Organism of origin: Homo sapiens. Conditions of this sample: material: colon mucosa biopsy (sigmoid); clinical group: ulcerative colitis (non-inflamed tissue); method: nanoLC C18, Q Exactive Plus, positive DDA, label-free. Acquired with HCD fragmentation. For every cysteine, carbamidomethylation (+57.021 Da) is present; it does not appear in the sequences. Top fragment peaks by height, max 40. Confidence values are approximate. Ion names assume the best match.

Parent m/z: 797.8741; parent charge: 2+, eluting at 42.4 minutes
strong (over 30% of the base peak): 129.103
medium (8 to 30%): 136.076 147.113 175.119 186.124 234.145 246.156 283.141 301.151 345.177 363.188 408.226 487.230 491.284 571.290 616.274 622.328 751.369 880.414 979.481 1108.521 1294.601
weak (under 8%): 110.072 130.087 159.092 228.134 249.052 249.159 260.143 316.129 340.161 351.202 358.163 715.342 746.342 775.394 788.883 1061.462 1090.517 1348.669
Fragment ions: y1-H2O (129.103), y1-NH3 (130.087), y1 (147.113), Imm-W (159.092), GK internal (186.124), y2 (234.145), MK internal (260.143), b3-H2O (283.141), b3 (301.151), WE internal (316.129), y3-H2O (345.177), EVE internal (358.163), y3 (363.188), b4 (487.230), y4 (491.284), b5 (616.274), y5 (622.328), b6 (715.342), y6 (751.369), y7 (880.414), y8 (979.481), y9-H2O (1090.517), y9 (1108.521), y10 (1294.601)
Call: DGKWEVEEMKESK (confidence 0.99)
Formula: C68H107N17O25S; Theoretical neutral mass: 1593.7345 Da; Matched intensity: 75%; Species: Homo sapiens; Precursor neutral mass: 1593.734 Da; Residues whose order the peaks leave open: D1-K3